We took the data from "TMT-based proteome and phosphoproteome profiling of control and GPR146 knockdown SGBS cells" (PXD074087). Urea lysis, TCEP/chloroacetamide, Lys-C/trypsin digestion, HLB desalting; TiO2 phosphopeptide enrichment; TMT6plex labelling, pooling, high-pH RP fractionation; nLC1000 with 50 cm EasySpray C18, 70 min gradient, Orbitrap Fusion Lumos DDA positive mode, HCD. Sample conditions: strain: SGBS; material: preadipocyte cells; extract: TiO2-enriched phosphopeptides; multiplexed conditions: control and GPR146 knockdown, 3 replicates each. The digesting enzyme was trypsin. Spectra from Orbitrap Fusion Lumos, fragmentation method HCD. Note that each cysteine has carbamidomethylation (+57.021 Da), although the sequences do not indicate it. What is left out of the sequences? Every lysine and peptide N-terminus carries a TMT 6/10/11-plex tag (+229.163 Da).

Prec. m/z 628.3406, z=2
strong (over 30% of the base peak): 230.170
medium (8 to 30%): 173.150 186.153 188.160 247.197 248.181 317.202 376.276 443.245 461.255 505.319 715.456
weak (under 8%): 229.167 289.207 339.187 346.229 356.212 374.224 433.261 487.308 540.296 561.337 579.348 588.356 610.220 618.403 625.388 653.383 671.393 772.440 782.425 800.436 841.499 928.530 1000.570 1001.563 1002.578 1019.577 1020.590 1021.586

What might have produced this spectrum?
SGS(+79.97)PLEK
Estimated probability: 99%
Alternative assignments: none close

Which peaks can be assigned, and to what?
intact tag 230.170
b3-H3PO4 443.245
y1 376.276
y4 715.456
b1 317.202
y2 505.319
b2 374.224
a2 346.229
a1 289.207
y3 618.403
y2-H2O 487.308
y6-H3PO4 841.499
precursor-H3PO4++ 579.348
b4-H3PO4 540.296
b6-H3PO4 782.425
b5-H3PO4 653.383
b2-H2O 356.212

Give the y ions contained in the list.
y1, y2, y3 and y4.